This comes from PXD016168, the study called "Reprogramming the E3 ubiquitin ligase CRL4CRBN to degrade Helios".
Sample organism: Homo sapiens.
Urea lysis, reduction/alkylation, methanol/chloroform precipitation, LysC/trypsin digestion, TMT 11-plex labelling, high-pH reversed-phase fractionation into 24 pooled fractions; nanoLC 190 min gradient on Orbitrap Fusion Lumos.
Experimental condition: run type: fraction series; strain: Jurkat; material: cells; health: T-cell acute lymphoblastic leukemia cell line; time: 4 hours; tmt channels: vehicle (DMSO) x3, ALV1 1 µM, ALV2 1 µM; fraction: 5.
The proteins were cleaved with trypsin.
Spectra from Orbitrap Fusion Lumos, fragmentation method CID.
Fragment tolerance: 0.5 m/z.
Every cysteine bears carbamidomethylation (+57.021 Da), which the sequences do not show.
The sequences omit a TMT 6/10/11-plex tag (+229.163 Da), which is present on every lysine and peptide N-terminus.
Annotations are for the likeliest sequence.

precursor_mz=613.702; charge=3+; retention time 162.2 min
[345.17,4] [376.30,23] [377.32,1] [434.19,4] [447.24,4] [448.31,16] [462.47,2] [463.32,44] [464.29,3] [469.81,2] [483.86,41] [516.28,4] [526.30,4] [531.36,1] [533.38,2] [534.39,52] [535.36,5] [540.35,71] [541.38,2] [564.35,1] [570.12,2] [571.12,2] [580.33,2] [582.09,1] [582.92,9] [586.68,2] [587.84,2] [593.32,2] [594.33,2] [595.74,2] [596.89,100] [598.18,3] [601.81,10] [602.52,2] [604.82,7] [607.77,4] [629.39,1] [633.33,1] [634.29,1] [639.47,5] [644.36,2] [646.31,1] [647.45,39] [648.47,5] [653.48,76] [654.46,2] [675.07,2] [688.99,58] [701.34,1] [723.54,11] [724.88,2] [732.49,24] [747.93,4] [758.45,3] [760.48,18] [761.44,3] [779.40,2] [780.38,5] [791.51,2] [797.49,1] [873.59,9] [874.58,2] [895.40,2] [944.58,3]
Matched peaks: 376.30 -> y1+ | 463.32 -> y2+ | 534.39 -> y3+ | 647.45 -> y4+ | 760.48 -> y5+ | 873.59 -> y6+ | 944.58 -> y7+ | 747.93 -> y12++ | 345.17 -> b1+ | 758.45 -> b5+ | 448.31 -> b6++ | 483.86 -> b7++ | 540.35 -> b8++ | 596.89 -> b9++ | 653.48 -> b10++ | 688.99 -> b11++ | 732.49 -> b12++ | 516.28 -> y3-H2O+ | 587.84 -> b9-H2O++ | 644.36 -> b10-H2O++ | 723.54 -> b12-H2O++ | 377.32 -> y1+ isotope | 464.29 -> y2+ isotope | 535.36 -> y3+ isotope | 648.47 -> y4+ isotope | 761.44 -> y5+ isotope | 874.58 -> y6+ isotope
ID: N[Deamidated]GLWGHALLLASK (prob. 99%)
Mods: deamidation on N1 | Source protein: Protein transport protein Sec16A (SEC16A, O15027) | Species: Homo sapiens | Observed mass: 1838.084 Da